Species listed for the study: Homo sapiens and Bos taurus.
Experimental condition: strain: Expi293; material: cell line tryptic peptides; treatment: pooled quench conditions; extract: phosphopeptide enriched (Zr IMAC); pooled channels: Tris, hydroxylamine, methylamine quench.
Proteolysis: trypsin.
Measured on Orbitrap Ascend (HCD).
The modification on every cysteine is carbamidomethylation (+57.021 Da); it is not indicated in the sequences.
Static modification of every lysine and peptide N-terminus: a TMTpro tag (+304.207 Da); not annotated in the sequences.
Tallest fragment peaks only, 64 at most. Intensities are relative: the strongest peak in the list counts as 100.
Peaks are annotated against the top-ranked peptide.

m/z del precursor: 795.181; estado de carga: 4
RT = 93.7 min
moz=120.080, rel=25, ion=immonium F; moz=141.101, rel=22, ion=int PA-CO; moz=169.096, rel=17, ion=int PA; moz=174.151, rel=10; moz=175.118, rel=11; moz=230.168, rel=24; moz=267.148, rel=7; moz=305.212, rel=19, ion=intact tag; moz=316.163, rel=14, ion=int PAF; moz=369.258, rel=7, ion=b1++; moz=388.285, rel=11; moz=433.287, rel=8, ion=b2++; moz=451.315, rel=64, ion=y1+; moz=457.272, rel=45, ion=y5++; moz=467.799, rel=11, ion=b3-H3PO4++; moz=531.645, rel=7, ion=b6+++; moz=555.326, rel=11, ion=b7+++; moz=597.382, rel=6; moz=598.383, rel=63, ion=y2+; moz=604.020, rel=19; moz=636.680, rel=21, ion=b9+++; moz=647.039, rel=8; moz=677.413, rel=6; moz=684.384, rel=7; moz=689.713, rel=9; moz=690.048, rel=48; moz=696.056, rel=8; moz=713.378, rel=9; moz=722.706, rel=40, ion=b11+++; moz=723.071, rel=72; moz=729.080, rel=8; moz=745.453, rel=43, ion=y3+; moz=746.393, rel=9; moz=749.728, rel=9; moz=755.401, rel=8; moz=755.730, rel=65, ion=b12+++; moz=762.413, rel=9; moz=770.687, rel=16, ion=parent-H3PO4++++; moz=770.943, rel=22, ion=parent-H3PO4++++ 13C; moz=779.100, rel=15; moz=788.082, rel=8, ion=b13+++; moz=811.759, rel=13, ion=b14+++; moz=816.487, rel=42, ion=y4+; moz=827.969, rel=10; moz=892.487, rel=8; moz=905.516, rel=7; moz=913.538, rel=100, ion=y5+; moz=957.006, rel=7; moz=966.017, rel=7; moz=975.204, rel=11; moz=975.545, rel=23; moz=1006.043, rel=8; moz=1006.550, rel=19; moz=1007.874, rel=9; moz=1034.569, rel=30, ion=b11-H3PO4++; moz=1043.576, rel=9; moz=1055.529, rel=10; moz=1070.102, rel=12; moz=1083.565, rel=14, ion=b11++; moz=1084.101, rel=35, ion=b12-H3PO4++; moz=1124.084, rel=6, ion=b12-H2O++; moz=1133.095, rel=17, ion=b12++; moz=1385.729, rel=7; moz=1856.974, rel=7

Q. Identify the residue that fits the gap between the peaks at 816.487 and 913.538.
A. Taking the difference yields 97.051, in agreement with proline (P), residue mass 97.053.

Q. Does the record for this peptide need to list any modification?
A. Yes, list phosphorylation on S3.

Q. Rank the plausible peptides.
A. KQS[Phospho]GKAAEDEEVPAFFK [0.99]

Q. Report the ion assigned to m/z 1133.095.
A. The peak at m/z 1133.095 is the ion b12++, which here means the first 12 residues (KQSGKAAEDEEV), charge 2+.